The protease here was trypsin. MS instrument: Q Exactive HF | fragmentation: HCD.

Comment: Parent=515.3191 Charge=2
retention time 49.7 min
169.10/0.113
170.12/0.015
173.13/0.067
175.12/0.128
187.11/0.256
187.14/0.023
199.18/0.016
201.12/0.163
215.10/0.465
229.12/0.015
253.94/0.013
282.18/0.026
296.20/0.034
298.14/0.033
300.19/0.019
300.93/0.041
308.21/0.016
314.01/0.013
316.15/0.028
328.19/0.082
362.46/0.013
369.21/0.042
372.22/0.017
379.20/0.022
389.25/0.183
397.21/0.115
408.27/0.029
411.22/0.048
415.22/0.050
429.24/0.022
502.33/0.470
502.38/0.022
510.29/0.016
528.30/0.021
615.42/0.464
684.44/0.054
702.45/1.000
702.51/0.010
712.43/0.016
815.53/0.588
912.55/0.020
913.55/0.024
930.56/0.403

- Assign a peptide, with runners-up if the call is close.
  VDLSLLK[+86.0368]R
Estimated confidence: 85%
Next best: VDLSILK[+86.0368]R, probability 5%

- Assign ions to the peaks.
  173.13 (int LS-CO); 175.12 (y1); 187.11 (a2); 201.12 (int LS); 215.10 (b2); 229.12 (int DL); 298.14 (int DLS-H2O); 300.19 (a3); 308.21 (y4^2); 316.15 (int DLS); 328.19 (b3); 372.22 (y2-NH3); 389.25 (y2); 397.21 (b4-H2O); 408.27 (y6^2); 415.22 (b4); 429.24 (int DLSL); 502.33 (y3); 510.29 (b5-H2O); 528.30 (b5); 615.42 (y4); 684.44 (y5-H2O); 702.45 (y5); 815.53 (y6); 912.55 (y7-H2O); 913.55 (y7-H2O 13C); 930.56 (y7)

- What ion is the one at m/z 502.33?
  The m/z 502.33 peak is y3, meaning the last 3 residues (LKR), charge 1+.